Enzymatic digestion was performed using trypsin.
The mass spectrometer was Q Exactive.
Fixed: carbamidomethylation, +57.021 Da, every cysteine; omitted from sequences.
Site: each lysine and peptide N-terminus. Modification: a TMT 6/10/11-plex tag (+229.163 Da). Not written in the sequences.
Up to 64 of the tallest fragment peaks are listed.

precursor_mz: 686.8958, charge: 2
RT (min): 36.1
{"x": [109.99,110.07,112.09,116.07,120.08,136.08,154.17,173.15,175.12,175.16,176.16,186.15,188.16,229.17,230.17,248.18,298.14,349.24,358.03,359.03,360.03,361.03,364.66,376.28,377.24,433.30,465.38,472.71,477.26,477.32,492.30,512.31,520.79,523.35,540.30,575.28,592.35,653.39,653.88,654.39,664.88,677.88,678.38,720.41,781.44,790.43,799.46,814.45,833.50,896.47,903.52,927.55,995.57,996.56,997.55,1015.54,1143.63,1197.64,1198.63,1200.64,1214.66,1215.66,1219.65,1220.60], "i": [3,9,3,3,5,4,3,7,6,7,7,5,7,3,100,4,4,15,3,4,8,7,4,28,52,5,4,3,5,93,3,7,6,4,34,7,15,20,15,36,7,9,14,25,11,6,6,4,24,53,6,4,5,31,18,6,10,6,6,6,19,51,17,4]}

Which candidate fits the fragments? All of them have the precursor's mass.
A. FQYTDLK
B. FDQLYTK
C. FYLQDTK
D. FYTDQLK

Which one? C, FYLQDTK. Ion types: b and y; matched: 3 for A, 5 for B, 11 for C and 5 for D.

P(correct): 99%
Ions assigned: 120.08 is immonium F | 136.08 is immonium Y | 230.17 is tag ion | 349.24 is a1 | 376.28 is y1 | 377.24 is b1 | 477.32 is y2 | 512.31 is a2 | 540.30 is b2 | 592.35 is y3 | 653.39 is b3 | 677.88 is precursor-H2O++ | 678.38 is precursor-NH3++ | 720.41 is y4 | 781.44 is b4 | 833.50 is y5 | 896.47 is b5 | 996.56 is y6